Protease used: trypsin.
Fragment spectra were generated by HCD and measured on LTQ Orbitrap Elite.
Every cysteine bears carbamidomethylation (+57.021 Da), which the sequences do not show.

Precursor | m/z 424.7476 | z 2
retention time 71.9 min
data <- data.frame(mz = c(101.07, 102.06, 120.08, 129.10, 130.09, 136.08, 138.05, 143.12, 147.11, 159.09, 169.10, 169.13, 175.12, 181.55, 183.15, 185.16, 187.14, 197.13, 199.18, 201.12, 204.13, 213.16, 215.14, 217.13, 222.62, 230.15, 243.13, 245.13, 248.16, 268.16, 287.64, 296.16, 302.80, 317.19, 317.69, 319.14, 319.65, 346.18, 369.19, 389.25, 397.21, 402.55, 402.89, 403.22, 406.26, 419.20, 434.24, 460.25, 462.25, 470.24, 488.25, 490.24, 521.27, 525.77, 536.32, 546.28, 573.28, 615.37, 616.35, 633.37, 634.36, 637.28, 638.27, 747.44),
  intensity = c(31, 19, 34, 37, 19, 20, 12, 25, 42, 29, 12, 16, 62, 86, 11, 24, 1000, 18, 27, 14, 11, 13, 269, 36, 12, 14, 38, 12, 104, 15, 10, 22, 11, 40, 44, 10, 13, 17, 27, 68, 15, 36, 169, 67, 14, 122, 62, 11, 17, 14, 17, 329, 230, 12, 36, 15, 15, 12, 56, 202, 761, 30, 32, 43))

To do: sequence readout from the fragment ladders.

The neutral mass calculated from the precursor m/z 424.7476 and charge 2+ is 847.481 Da.

Stepping through the y ions from the C-terminus, beginning from water plus a proton (19.018):
y1 147.11: +128.09 = K
y2 248.16: +101.05 = T
y3 434.24: +186.08 = W
y4 521.27: +87.03 = S
y5 634.36: +113.09 = L/I
y6 747.44: +113.08 = L/I
From: last y ion; to: whole peptide (MH+); difference: 101.05 = T

Match = TLISWTK, mass (calc.) = 847.480 Da. Telling L from I takes more than these masses.

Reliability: very high
Fragment matches:
y1-H2O	129.10
y1-NH3	130.09
y1	147.11
immonium W	159.09
a2	187.14
b2-H2O	197.13
int IS	201.12
b2	215.14
y2-H2O	230.15
y2	248.16
y3	434.24
int ISWT	488.25
y4	521.27
y5-H2O	616.35
y5	634.36
y6	747.44